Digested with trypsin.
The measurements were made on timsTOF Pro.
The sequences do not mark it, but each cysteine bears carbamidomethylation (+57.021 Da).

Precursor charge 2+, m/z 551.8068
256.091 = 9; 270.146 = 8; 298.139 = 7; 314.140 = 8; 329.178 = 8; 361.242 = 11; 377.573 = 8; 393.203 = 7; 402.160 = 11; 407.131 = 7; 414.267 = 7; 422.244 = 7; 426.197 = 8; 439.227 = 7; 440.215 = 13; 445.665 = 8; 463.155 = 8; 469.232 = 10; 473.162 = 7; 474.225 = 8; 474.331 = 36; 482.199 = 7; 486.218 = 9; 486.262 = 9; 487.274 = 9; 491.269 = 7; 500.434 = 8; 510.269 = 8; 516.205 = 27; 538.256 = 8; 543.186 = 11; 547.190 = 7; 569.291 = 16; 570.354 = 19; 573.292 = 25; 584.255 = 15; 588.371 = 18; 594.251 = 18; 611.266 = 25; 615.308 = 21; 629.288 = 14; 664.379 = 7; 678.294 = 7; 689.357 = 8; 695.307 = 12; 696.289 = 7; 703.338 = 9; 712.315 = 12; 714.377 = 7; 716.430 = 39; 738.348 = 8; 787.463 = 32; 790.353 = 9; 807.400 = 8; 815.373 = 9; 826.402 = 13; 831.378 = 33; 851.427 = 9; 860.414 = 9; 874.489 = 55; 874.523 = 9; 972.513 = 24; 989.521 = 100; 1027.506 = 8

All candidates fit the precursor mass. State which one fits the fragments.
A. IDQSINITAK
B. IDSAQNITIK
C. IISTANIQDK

B - IDSAQNITIK.

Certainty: confident
Peak annotations: 361.242 (y3 +TIK); 474.331 (y4 +I); 588.371 (y5 +N); 716.430 (y6 +Q); 787.463 (y7 +A); 874.489 (y8 +S); 989.521 (y9 +D); 629.288 (b6); 570.354 (y5-H2O); 972.513 (y9-NH3); 486.262 (y9-H2O++); 298.139 (b3-H2O); 611.266 (b6-H2O); 826.402 (b8-NH3); 329.178 (internal-NIT); 402.160 (internal-DSAQ)